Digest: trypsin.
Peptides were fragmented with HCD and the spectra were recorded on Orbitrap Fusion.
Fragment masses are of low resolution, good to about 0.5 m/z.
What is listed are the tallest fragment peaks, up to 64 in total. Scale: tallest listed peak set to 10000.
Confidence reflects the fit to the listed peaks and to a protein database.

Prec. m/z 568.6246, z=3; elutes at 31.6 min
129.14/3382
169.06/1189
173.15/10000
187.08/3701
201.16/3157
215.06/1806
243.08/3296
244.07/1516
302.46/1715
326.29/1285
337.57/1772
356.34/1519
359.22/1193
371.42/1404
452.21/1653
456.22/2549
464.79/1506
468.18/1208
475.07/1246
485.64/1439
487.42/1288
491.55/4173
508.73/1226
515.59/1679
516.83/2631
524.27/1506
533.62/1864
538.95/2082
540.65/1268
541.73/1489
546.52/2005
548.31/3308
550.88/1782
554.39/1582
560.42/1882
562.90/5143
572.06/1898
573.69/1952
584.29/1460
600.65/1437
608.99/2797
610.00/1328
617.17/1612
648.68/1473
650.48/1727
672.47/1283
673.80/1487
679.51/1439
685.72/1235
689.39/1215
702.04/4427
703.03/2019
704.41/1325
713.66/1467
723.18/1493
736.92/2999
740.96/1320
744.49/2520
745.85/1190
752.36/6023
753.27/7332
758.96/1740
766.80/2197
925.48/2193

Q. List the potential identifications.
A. TVTGEALDVSQGKEGGR
Estimated confidence: 98%
Next best: nothing close

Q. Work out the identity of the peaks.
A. 516.83 y10++, 573.69 y11++, 608.99 y12++, 702.04 y14++, 752.36 y15++, 201.16 b2, 359.22 b4, 672.47 b7, 487.42 b10++, 736.92 b15++, 173.15 a2, 562.90 precursor-H2O+++

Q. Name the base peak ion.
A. m/z 173.15: a2, the first 2 residues (TV), charge 1+, minus CO.

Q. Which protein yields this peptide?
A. Cytochrome c-L (mxaG, A0A2N9AKP1), residues 48 to 64 (not unique: other genes encoding it, 2).

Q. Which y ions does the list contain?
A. y10, y11, y12, y14 and y15.

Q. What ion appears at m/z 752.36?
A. That peak, m/z 752.36, is y15++: the last 15 residues (TGEALDVSQGKEGGR), charge 2+.